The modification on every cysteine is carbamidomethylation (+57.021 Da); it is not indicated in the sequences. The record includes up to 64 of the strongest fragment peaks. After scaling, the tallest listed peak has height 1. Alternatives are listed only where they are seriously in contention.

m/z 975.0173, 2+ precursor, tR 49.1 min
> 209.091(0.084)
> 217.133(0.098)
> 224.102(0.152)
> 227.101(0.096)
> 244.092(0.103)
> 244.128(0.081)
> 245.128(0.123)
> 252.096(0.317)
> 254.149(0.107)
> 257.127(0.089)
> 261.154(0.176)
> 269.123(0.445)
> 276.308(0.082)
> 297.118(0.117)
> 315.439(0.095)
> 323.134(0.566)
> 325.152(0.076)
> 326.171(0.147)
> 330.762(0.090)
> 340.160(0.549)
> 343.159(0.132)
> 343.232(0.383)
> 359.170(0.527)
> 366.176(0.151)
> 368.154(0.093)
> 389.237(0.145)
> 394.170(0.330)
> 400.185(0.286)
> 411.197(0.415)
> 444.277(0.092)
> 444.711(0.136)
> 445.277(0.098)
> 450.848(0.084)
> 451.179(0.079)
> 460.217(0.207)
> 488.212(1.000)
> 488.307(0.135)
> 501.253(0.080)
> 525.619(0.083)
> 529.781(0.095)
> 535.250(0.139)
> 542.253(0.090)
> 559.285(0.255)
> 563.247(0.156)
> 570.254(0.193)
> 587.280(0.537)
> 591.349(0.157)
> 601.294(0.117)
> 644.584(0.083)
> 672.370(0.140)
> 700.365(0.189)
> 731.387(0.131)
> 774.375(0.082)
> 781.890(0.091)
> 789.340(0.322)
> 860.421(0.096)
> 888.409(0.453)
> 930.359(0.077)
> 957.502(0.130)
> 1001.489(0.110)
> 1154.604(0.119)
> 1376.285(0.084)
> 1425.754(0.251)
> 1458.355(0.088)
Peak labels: 343.232 = y3 +PVK; 444.277 = y4 +T; 591.349 = y5 +F; 1154.604 = y10; 1425.754 = y13 +GTI; 269.123 = b2 +[Delta:H(2)C(2)]-QN; 340.160 = b3 +A; 411.197 = b4 +A; 252.096 = b2-NH3; 323.134 = b3-NH3; 394.170 = b4-NH3; 451.179 = int. FTDS
ID: [Delta:H(2)C(2)]-QNAAIGTIFTDSIFTPVK
Confidence in the match: toss-up, 40%
Neutral mass: 1948.020 Da

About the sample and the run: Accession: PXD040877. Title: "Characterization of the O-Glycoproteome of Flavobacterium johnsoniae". The analysed material came from Flavobacterium johnsoniae UW101. Experimental condition: strain: UW101; material: soluble fraction; extract: SDS-PAGE gel bands, trypsin digest. Protein cleavage by trypsin. The instrument was Orbitrap Fusion Lumos.